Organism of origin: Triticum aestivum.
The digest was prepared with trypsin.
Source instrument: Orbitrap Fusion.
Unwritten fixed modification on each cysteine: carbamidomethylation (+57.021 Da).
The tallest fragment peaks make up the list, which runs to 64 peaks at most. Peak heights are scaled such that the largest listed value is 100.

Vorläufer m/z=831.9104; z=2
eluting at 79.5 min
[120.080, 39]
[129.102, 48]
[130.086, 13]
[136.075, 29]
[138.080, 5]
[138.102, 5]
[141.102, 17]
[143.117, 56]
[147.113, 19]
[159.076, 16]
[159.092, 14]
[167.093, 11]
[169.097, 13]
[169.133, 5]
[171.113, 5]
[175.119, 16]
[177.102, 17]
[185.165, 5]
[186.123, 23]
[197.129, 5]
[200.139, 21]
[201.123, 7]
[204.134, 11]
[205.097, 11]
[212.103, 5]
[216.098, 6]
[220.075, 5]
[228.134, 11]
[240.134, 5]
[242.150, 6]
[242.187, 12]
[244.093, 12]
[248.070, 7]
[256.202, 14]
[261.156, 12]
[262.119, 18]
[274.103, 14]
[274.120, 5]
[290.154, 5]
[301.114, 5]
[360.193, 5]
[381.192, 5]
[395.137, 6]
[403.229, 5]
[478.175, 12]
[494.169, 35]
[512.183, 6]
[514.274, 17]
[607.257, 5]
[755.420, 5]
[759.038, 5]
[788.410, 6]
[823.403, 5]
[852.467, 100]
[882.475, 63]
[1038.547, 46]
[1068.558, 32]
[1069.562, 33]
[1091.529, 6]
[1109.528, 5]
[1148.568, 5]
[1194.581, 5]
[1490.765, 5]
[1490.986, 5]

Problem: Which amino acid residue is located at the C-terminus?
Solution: Arginine [R].

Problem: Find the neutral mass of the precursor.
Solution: M = (m/z − 1.00728) × 2 = 1661.806 Da.

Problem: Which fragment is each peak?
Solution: y1 at 175.119, y6 at 514.274, y9 at 755.420, y10 at 852.467, y11 at 1038.547, b2 at 248.070, b4 at 512.183, b4-H2O at 494.169, b5-H2O at 607.257, a2 at 220.075, p-NH3 2+ at 823.403, internal PGG at 212.103, internal GAL at 242.150, imm. Y at 136.075, imm. W at 159.092

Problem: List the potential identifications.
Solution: CSYTIWPGALPGGGAR (firm)

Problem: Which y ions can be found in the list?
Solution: y1, y6, y9, y10 and y11.